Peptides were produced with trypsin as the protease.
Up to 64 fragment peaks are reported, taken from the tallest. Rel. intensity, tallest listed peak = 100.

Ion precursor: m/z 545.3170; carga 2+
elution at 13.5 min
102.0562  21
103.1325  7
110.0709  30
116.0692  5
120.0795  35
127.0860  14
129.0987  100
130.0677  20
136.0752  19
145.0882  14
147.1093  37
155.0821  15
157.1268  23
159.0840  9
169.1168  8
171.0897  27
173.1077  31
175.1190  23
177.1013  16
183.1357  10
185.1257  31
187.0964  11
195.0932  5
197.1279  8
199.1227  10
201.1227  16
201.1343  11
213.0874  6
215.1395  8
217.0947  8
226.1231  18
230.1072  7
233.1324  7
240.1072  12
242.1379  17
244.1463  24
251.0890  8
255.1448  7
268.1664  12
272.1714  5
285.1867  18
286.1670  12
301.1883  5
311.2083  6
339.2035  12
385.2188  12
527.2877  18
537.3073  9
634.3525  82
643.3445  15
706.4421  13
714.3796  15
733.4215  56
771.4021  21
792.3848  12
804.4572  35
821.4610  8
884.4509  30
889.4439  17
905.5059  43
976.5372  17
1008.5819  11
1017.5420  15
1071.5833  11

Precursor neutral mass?
Result 1088.619 Da; calc: (m/z − 1.00728) × 2.

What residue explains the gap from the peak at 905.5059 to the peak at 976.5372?
For a gap of 71.0313, the match is alanine (A), with residue mass 71.0371.

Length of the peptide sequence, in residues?
11 residues.

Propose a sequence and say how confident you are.
LATAVSGTLTR
Conf.: almost certain

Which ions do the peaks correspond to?
634.3525: y6
733.4215: y7
905.5059: y9
804.4572: y8
185.1257: b2
175.1190: y1
976.5372: y10
339.2035: b4-H2O
268.1664: b3-H2O

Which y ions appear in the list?
y1, y6, y7, y8, y9 and y10.

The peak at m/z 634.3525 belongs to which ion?
Peak m/z 634.3525 -> y6: the last 6 residues (SGTLTR), charge 1+.